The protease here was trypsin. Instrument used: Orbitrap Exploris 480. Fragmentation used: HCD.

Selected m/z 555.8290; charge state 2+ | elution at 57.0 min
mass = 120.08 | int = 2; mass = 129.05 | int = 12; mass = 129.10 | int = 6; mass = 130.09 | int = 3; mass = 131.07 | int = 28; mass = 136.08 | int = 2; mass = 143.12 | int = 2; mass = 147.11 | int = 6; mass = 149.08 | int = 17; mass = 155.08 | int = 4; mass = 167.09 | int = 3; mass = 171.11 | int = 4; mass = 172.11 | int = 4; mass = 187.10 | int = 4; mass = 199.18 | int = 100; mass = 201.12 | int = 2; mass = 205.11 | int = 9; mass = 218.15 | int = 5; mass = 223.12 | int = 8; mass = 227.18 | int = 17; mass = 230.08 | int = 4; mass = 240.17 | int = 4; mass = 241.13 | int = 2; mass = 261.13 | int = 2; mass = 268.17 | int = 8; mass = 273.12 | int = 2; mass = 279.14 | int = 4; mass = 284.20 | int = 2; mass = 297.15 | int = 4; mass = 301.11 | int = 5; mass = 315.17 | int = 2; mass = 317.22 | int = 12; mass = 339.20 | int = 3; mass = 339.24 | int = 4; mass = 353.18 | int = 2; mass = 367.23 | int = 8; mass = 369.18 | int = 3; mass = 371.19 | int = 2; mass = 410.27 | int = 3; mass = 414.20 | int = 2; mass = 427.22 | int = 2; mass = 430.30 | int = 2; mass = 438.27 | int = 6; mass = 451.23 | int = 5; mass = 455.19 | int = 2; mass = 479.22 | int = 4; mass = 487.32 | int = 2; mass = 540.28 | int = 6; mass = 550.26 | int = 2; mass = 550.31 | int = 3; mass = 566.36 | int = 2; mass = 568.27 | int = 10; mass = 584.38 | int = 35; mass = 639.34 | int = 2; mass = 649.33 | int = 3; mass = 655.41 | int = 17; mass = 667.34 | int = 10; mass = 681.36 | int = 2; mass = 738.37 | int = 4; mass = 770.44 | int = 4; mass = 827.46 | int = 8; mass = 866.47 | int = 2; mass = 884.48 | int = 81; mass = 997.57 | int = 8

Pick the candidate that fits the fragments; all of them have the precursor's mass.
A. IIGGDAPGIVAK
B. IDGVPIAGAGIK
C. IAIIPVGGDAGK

Result: A, IIGGDAPGIVAK.

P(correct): 99%
Matched peaks: 129.10 (y1-H2O); 130.09 (y1-NH3); 143.12 (int. IG-CO); 147.11 (y1); 155.08 (int. PG); 171.11 (int. IG); 199.18 (a2); 201.12 (y2-NH3); 218.15 (y2); 227.18 (b2); 230.08 (int. GGD); 268.17 (int. PGI); 284.20 (b3); 301.11 (int. GGDA); 317.22 (y3); 339.20 (int. APGI); 367.23 (int. PGIV); 430.30 (y4); 438.27 (int. PGIVA); 487.32 (y5); 584.38 (y6); 655.41 (y7); 681.36 (b8); 770.44 (y8); 827.46 (y9); 866.47 (y10-H2O); 884.48 (y10); 997.57 (y11)